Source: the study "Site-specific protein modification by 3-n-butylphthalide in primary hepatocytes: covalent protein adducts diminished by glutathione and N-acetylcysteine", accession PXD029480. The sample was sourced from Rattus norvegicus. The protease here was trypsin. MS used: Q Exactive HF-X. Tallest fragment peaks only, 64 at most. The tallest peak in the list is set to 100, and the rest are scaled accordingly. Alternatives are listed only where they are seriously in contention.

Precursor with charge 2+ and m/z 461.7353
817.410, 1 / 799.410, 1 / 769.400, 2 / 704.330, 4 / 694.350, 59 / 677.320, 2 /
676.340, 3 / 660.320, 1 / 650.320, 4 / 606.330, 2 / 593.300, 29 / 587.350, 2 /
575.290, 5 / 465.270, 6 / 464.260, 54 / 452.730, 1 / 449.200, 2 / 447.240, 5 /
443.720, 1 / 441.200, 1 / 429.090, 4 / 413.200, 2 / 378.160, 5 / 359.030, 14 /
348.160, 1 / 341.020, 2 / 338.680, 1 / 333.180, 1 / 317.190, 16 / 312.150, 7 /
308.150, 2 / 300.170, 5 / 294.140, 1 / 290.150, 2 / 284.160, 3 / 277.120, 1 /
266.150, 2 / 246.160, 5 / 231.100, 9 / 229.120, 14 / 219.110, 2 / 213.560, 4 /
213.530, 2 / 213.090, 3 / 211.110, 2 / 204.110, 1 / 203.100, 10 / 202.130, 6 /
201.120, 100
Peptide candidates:
1) DLTEFAAR 99%
PTMs: none
Chemical formula: C40H63N11O14
Precursor mass error: +0.5 ppm
Matched intensity: 77%
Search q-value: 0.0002
Protein match: 3-ketoacyl-CoA thiolase, mitochondrial (Acaa2, P13437)
Species: Rattus norvegicus
Stretches of unproven order: D1-L2, A7-R8
Peaks accounted for:
817.410, 1 ? / 799.410, 1 ? / 769.400, 2 ? / 704.330, 4 ? / 694.350, 59 y6 / 677.320, 2 b6 /
676.340, 3 y6-H2O / 660.320, 1 ? / 650.320, 4 ? / 606.330, 2 ? / 593.300, 29 y5 / 587.350, 2 ? /
575.290, 5 y5-H2O / 465.270, 6 ? / 464.260, 54 y4 / 452.730, 1 p-H2O 2+ / 449.200, 2 int(TEFA) / 447.240, 5 y4-NH3 /
443.720, 1 ? / 441.200, 1 b4-H2O / 429.090, 4 ? / 413.200, 2 ? / 378.160, 5 ? / 359.030, 14 ? /
348.160, 1 ? / 341.020, 2 ? / 338.680, 1 y6-H2O 2+ / 333.180, 1 ? / 317.190, 16 y3 / 312.150, 7 b3-H2O /
308.150, 2 ? / 300.170, 5 y3-NH3 / 294.140, 1 ? / 290.150, 2 int(FAA) / 284.160, 3 ? / 277.120, 1 int(EF) /
266.150, 2 ? / 246.160, 5 y2 / 231.100, 9 ? / 229.120, 14 b2 / 219.110, 2 int(FA) / 213.560, 4 ? /
213.530, 2 ? / 213.090, 3 ? / 211.110, 2 b2-H2O / 204.110, 1 ? / 203.100, 10 ? / 202.130, 6 ? /
201.120, 100 a2